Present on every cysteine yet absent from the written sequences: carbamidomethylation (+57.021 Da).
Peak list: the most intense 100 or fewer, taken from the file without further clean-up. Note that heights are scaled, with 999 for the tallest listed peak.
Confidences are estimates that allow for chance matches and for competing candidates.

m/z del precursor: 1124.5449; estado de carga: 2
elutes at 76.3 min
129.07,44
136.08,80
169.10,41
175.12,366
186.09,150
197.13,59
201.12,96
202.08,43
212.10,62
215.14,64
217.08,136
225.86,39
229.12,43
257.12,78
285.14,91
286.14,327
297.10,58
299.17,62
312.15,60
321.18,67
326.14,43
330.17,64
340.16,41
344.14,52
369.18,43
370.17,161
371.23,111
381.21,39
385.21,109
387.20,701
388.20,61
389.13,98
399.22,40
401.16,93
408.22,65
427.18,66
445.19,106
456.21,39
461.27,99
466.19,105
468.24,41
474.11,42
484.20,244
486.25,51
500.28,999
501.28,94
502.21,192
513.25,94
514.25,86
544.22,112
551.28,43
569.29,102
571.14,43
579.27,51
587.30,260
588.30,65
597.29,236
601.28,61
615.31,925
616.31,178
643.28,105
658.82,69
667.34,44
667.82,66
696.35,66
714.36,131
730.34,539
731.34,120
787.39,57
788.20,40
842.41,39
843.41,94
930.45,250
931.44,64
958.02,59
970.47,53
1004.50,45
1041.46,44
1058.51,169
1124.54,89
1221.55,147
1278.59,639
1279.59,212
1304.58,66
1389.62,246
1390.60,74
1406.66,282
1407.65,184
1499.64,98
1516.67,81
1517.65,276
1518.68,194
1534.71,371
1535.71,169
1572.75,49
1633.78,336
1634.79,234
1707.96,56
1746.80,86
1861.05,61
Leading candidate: TDLDGLVQQGYQSLN[Deamidated]DIPDR
Estimated confidence: 99%
Molecular formula: C95H150N26O37
Monoisotopic mass: 2247.0655 Da
Error: +4.3 ppm
Protein's organism: Homo sapiens
Residues the ladder does not order: T1-D2, G10-Y11, P18-D19
Peak identities:
136.08: imm(Y)
175.12: y(1)
186.09: int QG
201.12: int SL
217.08: b(2)
229.12: int DL
257.12: int QQ
286.14: int LDG
312.15: b(3)-H2O
330.17: b(3)
344.14: int DLD
370.17: y(3)-NH3
385.21: int DGLV
387.20: y(3)
388.20: y(3) 13C
399.22: int LDGL
401.16: int DLDG
427.18: b(4)-H2O
445.19: b(4)
484.20: b(5)-H2O
500.28: y(4)
501.28: y(4) 13C
502.21: b(5)
587.30: a(6)
588.30: a(6) 13C
597.29: b(6)-H2O
615.31: b(6)
616.31: b(6) 13C
696.35: b(7)-H2O
714.36: b(7)
730.34: y(6)
731.34: y(6) 13C
843.41: y(7)
930.45: y(8)
970.47: b(9)
1058.51: y(9)
1124.54: p++
1278.59: y(11)
1279.59: y(11) 13C
1389.62: y(12)-NH3
1406.66: y(12)
1407.65: y(12) 13C
1534.71: y(13)
1535.71: y(13) 13C
1633.78: b(15)
1634.79: b(15) 13C

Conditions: The sample comes from Homo sapiens. Experimental condition: clinical group: histologically normal; time: adult; material: retina; extract: basic reversed-phase peptide fractionation; method: basic reversed-phase fractionation, LTQ Orbitrap Elite; fraction: 05. Cleaved with trypsin. Fragmentation | HCD.